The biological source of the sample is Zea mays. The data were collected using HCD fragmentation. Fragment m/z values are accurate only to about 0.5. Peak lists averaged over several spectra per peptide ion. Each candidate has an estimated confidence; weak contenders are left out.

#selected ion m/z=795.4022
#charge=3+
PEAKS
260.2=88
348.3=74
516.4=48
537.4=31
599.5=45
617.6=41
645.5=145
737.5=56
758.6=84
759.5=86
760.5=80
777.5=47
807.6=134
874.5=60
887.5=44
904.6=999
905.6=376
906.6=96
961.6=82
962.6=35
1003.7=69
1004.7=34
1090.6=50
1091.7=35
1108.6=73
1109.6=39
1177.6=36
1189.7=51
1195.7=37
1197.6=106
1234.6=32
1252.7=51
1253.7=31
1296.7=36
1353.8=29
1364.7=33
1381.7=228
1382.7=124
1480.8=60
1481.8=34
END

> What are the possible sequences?
AIYFQHNSFSGEVPASLFELK
P(correct): 0.99

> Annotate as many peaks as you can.
260.2 y2 +LK
807.6 y7
904.6 y8 +P
1003.7 y9 +V
1189.7 y11 +GE
348.3 b3 +AIY
874.5 b7
961.6 b8 +S
1108.6 b9 +F
1195.7 b10 +S
1252.7 b11 +G
1381.7 b12 +E
1480.8 b13 +V
887.5 y8-NH3
1090.6 b9-H2O
1177.6 b10-H2O
1234.6 b11-H2O
1364.7 b12-NH3
905.6 y8 13C
962.6 b8 13C
1004.7 y9 13C
1091.7 b9-H2O 13C
1109.6 b9 13C
1253.7 b11 13C
1382.7 b12 13C
1481.8 b13 13C

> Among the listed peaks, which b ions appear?
b3, b7, b8, b9, b10, b11, b12 and b13.